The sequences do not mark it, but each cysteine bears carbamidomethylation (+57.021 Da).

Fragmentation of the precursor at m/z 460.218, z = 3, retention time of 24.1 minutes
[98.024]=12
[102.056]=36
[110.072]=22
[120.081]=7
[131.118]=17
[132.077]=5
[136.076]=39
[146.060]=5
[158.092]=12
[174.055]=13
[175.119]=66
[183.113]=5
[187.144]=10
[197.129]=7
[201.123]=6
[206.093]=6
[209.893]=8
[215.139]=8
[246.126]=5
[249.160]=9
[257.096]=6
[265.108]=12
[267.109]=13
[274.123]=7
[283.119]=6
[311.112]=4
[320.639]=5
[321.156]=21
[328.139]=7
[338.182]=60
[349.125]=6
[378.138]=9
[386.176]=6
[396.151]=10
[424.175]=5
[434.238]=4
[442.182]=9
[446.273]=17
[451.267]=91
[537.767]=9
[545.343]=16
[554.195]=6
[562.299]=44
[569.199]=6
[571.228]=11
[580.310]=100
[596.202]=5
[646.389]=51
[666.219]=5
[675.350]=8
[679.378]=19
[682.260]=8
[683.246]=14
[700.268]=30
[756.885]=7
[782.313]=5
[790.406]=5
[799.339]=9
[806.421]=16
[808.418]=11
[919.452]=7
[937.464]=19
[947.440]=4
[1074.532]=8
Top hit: NW[Trp->Kynurenin]HEEVELYR (confidence 0.90)
Chemical formula: C61H87N17O20
Intensity explained: 69%
Neutral mass: 1377.632 Da
Order not shown by the fragments: N1-W2
Marked peaks:
[98.024]=12 "n/a"
[102.056]=36 "imm(E)"
[110.072]=22 "imm(H)"
[120.081]=7 "n/a"
[131.118]=17 "n/a"
[132.077]=5 "n/a"
[136.076]=39 "imm(Y)"
[146.060]=5 "n/a"
[158.092]=12 "y1-17"
[174.055]=13 "n/a"
[175.119]=66 "y1"
[183.113]=5 "n/a"
[187.144]=10 "n/a"
[197.129]=7 "n/a"
[201.123]=6 "n/a"
[206.093]=6 "n/a"
[209.893]=8 "n/a"
[215.139]=8 "n/a"
[246.126]=5 "n/a"
[249.160]=9 "n/a"
[257.096]=6 "n/a"
[265.108]=12 "n/a"
[267.109]=13 "internal HE"
[274.123]=7 "n/a"
[283.119]=6 "n/a"
[311.112]=4 "n/a"
[320.639]=5 "n/a"
[321.156]=21 "y2-17"
[328.139]=7 "internal W[Trp->Kynurenin]H"
[338.182]=60 "y2"
[349.125]=6 "n/a"
[378.138]=9 "n/a"
[386.176]=6 "n/a"
[396.151]=10 "internal HEE"
[424.175]=5 "b3-18"
[434.238]=4 "y3-17"
[442.182]=9 "b3"
[446.273]=17 "n/a"
[451.267]=91 "y3"
[537.767]=9 "y8^2+"
[545.343]=16 "n/a"
[554.195]=6 "b4-17"
[562.299]=44 "y4-18"
[569.199]=6 "n/a"
[571.228]=11 "b4"
[580.310]=100 "y4"
[596.202]=5 "n/a"
[646.389]=51 "n/a"
[666.219]=5 "n/a"
[675.350]=8 "n/a"
[679.378]=19 "y5"
[682.260]=8 "b5-18"
[683.246]=14 "b5-17"
[700.268]=30 "b5"
[756.885]=7 "n/a"
[782.313]=5 "b6-17"
[790.406]=5 "y6-18"
[799.339]=9 "b6"
[806.421]=16 "n/a"
[808.418]=11 "y6"
[919.452]=7 "y7-18"
[937.464]=19 "y7"
[947.440]=4 "n/a"
[1074.532]=8 "y8"

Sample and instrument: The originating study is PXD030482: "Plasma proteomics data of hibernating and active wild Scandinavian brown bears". The specimen is from Ursus arctos arctos. The protease used was trypsin. Instrument: Q Exactive HF, HCD.